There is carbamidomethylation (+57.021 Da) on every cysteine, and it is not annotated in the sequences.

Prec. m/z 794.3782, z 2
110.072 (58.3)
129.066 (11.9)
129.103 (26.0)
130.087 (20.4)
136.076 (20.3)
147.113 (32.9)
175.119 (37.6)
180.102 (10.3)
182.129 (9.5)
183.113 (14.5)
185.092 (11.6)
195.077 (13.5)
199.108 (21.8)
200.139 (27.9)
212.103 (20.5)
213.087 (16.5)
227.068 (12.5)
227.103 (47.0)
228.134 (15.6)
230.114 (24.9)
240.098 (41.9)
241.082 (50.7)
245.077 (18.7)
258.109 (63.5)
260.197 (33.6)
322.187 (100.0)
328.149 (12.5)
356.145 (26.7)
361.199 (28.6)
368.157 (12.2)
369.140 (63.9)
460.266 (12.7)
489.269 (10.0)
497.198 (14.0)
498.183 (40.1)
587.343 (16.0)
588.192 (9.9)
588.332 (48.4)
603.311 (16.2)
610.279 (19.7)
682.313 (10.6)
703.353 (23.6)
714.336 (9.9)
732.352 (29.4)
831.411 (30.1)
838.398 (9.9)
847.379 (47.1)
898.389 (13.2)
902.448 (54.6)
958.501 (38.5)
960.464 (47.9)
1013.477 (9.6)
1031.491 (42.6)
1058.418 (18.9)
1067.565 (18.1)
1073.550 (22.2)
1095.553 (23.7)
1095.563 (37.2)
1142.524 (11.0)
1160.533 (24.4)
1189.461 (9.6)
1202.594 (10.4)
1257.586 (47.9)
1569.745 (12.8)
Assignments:
- y1, 147.113
- y2, 260.197
- y4, 489.269
- y5, 603.311
- y6, 732.352
- y7, 847.379
- y8, 960.464
- y9, 1073.550
- y10, 1202.594
- b2, 258.109
- y1-H2O, 129.103
- y1-NH3, 130.087
- y6-H2O, 714.336
- b2-H2O, 240.098
- b2-NH3, 241.082
- b3-H2O, 368.157
- b3-NH3, 369.140
- b4-H2O, 497.198
- b4-NH3, 498.183
- b5-H2O, 610.279
- b7-H2O, 838.398
- a2, 230.114
Interpretation: QEQELLDENNDLK, very strong, 99%
Modifications: none
Precursor error: -0.3 ppm
Matched intensity: 38%
Measured neutral mass: 1586.742 Da

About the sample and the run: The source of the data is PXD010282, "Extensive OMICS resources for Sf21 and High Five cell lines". Species listed for the study: Spodoptera frugiperda and Trichoplusia ni. The sample: strain: Sf21; material: cells; extract: tryptic peptides, high pH reversed-phase prefractionated; method: MaxQuant Andromeda peak list, HCD FTMS. Proteins were subjected to digestion with trypsin. Charge deconvolution was applied to those fragments whose charge was readable.